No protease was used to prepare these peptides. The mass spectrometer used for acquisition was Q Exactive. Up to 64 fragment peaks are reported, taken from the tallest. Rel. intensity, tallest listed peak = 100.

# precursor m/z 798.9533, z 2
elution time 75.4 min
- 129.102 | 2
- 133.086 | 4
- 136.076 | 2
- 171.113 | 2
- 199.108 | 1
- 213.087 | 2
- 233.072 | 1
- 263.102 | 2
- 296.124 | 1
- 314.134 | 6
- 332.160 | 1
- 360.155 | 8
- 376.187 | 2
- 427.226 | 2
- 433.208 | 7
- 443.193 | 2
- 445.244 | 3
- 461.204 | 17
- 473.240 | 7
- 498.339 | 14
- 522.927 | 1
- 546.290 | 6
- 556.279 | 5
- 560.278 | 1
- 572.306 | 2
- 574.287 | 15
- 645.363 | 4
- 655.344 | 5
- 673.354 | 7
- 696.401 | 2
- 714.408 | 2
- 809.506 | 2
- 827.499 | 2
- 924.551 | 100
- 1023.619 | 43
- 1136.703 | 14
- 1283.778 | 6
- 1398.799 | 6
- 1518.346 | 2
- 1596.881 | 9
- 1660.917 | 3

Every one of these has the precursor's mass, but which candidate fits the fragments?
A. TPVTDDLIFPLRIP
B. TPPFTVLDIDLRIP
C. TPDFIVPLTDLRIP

(C)
Matched fragment ions of the b and y series: 3 for A, 3 for B and 13 for C.

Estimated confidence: confident, 99%
Matched peaks:
171.113  a2
199.108  b2
213.087  int(PD)
263.102  int(DF)
296.124  b3-H2O
314.134  b3
360.155  int(PDF)
376.187  int(DFI)
433.208  a4
443.193  b4-H2O
461.204  b4
473.240  int(PDFI)
498.339  y4
546.290  a5
556.279  b5-H2O
572.306  int(PDFIV)
574.287  b5
645.363  a6
655.344  b6-H2O
673.354  b6
696.401  y6-H2O
714.408  y6
827.499  y7
924.551  y8
1023.619  y9
1136.703  y10
1283.778  y11
1398.799  y12